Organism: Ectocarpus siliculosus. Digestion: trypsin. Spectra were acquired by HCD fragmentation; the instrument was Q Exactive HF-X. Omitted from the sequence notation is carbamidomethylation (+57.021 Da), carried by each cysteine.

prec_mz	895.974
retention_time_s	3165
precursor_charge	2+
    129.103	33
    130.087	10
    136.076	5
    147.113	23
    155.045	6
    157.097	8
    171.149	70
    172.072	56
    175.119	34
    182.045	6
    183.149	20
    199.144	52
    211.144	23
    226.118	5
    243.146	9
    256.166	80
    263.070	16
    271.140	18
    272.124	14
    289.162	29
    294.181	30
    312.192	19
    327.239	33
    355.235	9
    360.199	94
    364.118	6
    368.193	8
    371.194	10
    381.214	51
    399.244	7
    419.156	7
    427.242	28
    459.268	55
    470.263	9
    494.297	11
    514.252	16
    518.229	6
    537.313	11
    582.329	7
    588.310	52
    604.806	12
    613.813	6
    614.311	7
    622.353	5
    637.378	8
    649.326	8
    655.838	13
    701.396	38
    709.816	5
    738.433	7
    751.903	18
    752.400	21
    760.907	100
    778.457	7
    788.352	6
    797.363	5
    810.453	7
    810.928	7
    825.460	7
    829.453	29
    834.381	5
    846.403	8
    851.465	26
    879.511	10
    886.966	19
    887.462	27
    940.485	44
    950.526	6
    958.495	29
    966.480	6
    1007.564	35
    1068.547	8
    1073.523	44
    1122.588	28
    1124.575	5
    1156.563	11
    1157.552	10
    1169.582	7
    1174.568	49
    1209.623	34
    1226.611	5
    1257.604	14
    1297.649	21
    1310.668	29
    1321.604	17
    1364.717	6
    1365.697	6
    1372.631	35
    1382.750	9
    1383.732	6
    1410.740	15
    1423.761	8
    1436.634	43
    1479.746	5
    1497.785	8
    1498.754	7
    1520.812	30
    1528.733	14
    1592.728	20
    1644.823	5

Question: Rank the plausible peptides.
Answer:
1. GNVPLTSN[+0.9840]GATGAISFKR (secure)

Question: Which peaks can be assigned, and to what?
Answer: {"155.045": "b2-NH3+", "172.072": "b2+", "175.119": "y1+", "243.146": "a3+", "271.140": "b3+", "294.181": "internal PLT-H2O", "312.192": "internal PLT", "368.193": "b4+", "514.252": "internal PLTSN[+0.9840]", "537.313": "y4+", "582.329": "b6+", "655.838": "y13++", "751.903": "y15-H2O++", "752.400": "y15-NH3++", "760.907": "y15++", "778.457": "y7+", "879.511": "y8+", "886.966": "precursor-H2O++", "887.462": "precursor-NH3++", "1007.564": "y10+", "1122.588": "y11+", "1209.623": "y12+", "1310.668": "y13+", "1423.761": "y14+", "1520.812": "y15+"}